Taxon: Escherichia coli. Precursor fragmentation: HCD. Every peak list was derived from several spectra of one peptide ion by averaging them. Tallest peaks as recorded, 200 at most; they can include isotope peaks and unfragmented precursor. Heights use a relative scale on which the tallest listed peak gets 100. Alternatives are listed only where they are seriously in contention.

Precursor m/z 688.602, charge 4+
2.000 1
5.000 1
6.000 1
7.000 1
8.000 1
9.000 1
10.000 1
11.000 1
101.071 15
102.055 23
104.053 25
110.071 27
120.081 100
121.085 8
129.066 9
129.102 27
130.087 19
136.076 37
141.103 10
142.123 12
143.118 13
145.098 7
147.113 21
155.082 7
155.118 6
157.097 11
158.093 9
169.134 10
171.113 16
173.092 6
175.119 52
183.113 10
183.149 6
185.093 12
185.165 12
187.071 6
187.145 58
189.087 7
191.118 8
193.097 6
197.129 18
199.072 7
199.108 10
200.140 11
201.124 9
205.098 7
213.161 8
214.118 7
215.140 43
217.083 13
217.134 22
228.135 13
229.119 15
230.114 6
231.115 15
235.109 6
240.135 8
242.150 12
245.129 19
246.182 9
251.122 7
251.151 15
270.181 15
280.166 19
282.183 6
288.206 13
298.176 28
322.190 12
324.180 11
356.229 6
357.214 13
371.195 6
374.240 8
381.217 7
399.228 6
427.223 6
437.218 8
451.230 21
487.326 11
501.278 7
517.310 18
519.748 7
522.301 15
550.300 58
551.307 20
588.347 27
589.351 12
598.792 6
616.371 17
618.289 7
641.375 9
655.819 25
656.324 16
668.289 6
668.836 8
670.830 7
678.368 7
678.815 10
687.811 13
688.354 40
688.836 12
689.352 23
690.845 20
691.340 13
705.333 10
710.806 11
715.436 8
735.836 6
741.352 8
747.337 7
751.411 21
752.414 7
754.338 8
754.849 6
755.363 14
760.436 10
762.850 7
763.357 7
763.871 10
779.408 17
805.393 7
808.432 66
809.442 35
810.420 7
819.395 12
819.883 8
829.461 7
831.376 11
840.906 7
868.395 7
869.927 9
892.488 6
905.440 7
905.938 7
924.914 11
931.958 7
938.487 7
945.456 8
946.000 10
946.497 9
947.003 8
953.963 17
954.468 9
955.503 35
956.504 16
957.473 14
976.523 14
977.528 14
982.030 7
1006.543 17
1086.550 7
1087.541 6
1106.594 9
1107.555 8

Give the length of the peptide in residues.
Number of residues: 25.

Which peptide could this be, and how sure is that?
LTTLTPFAPALTDEQAAEQVEIQVK and a potassium ion in place of a proton (+37.956 Da), position not fixed by the fragments 0.99

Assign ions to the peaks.
120.081 = Imm-F | 187.145 = a2 | 215.140 = b2 | 955.503 = y8-NH3 | 298.176 = b3-H2O | 129.102 = y1-H2O | 102.055 = Imm-E | 147.113 = y1 | 130.087 = y1-NH3 | 197.129 = b2-H2O | 953.963 = y17(2+) | 616.371 = y5 | 956.504 = y8-NH3 iso1 | 101.071 = Imm-Q | 357.214 = y3-NH3 | 487.326 = y4 | 763.871 = y13(2+) iso2 | 246.182 = y2 | 954.468 = y17(2+) iso1 | 869.927 = y15(2+) | 754.338 = y13-NH3(2+) | 945.456 = y17-NH3(2+) | 121.085 = Imm-F iso1 | 374.240 = y3 | 240.135 = internal APA | 715.436 = y6 | 905.938 = y16(2+) iso1 | 905.440 = y16(2+) | 762.850 = y13(2+) | 763.357 = y13(2+) iso1 | 371.195 = internal EIQ | 754.849 = y13-NH3(2+) iso1 | 282.183 = internal PAL | 356.229 = y3-H2O

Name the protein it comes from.
tRNA uridine 5-carboxymethylaminomethyl modification enzyme MnmG (mnmG, P0A6U3), residues 523 to 547.

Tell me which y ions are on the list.
y1, y2, y3, y4, y5, y6, y13, y15, y16 and y17.